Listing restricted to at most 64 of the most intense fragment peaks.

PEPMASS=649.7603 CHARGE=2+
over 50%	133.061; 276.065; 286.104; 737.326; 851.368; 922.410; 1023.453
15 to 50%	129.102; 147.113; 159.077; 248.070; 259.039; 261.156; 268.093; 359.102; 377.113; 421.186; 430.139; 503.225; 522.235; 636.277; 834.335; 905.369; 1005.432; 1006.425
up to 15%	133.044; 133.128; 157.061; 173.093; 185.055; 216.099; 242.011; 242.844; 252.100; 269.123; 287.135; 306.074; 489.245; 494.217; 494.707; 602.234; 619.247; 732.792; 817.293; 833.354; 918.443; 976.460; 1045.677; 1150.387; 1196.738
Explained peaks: 147.113 is y1 +K, 261.156 is y2 +N, 421.186 is y3 +C(cam), 522.235 is y4 +T, 636.277 is y5 +N, 737.326 is y6 +T, 851.368 is y7 +N, 922.410 is y8 +A, 1023.453 is y9 +T, 276.065 is b2 +DC(cam), 377.113 is b3 +T, 129.102 is y1-H2O, 619.247 is y5-NH3, 833.354 is y7-H2O, 834.335 is y7-NH3, 1006.425 is y9-NH3, 503.225 is y9-H2O++, 359.102 is b3-H2O, 430.139 is b4-H2O, 248.070 is a2, 173.093 is internal-TA, 216.099 is internal-NT, 269.123 is internal-TAN-H2O, 287.135 is internal-TAN, 133.044 is C(cam) immonium
Best match: DC(cam)TANTNTC(cam)NK (0.99)
Theoretical neutral mass: 1297.5027 Da; Bonds covered: 9 of 10; Protein: Protein disulfide-isomerase A3 (PDIA3, P30101); Protein's organism: Homo sapiens; Precursor neutral mass: 1297.506 Da; Stretches of unproven order: D1-C2

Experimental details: Species of origin: Homo sapiens. Fragmentation mode: HCD.